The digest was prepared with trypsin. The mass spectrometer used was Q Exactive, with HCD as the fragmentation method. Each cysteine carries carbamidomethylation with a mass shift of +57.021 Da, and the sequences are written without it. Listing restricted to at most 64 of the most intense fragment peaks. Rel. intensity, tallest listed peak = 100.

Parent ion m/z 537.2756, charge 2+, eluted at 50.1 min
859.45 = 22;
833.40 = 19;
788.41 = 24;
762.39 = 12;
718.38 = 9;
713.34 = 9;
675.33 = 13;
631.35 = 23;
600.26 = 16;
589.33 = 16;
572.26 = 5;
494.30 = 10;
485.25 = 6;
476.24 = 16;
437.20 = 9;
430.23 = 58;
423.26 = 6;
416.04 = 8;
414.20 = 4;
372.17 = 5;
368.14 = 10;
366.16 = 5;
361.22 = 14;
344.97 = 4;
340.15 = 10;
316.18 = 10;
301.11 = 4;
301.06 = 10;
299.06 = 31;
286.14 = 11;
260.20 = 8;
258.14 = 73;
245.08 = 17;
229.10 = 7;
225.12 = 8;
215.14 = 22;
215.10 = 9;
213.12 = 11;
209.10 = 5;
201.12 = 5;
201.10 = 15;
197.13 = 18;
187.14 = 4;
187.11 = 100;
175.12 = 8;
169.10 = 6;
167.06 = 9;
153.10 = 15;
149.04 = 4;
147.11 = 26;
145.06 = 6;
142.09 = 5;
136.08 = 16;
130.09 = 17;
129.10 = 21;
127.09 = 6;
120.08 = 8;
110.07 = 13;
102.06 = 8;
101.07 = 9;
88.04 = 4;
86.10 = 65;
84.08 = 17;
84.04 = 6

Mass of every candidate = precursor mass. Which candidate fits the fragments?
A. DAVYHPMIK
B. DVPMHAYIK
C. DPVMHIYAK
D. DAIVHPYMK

DVPMHAYIK, candidate B.

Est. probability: 0.99
Fragment ions:
84.08: K-NH3 immonium
86.10: L/I immonium
88.04: a1
110.07: H immonium
129.10: y1-H2O
130.09: y1-NH3
136.08: Y immonium
147.11: y1
187.11: a2
197.13: internal-VP
201.10: internal-PM-CO
209.10: internal-HA
215.10: b2
229.10: internal-PM
260.20: y2
316.18: y5++
366.16: internal-PMH
372.17: internal-HAY
423.26: y3
430.23: y7++
437.20: internal-PMHA
485.25: internal-HAYI
494.30: y4
600.26: internal-PMHAY
631.35: y5
713.34: internal-PMHAYI
762.39: y6
859.45: y7